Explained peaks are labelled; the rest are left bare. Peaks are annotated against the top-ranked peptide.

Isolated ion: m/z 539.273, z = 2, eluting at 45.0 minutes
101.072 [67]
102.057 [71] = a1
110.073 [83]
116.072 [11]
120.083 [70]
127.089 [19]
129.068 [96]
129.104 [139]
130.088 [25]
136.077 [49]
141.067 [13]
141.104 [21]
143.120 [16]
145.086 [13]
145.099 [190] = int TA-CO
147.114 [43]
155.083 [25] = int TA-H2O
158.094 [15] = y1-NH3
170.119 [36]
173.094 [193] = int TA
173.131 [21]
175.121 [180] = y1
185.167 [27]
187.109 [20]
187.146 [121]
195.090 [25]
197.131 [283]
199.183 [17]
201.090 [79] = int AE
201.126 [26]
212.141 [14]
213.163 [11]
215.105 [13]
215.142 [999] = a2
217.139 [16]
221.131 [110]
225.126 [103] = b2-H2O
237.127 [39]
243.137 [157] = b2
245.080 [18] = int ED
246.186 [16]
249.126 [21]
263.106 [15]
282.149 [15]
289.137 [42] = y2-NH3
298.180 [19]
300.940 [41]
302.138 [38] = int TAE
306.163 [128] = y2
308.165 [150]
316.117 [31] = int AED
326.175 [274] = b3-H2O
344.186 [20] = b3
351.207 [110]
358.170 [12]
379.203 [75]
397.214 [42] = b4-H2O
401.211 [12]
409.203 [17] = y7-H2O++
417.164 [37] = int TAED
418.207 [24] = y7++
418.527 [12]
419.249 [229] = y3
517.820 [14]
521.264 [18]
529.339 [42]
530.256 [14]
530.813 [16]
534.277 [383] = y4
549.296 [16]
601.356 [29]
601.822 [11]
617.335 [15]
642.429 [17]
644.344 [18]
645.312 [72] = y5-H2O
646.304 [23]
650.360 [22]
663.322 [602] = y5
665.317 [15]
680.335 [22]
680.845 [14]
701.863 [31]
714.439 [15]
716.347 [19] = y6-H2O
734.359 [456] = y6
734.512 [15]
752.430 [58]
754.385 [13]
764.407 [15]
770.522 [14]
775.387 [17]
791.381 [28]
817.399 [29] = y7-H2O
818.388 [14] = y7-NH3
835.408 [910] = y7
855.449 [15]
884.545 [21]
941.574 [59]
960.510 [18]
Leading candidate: EITAEDIMR
Certainty: 0.99
Molecular formula: C44H76N12O17S; Intensity explained: 68%; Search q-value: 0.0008; Source protein: Glutamyl-tRNA(Gln) amidotransferase subunit A (gatA, A0AAW9K2H9); Organism: Carnobacterium maltaromaticum; Measured neutral mass: 1076.531 Da; Order not fixed by the main ion series: E1-I2

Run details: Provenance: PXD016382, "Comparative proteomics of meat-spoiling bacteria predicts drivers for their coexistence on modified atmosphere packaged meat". Recorded for this sample: material: bacterial cells; medium: meat simulation medium; time: exponential growth phase. Proteolysis: trypsin. Setup: Q Exactive HF-X, HCD.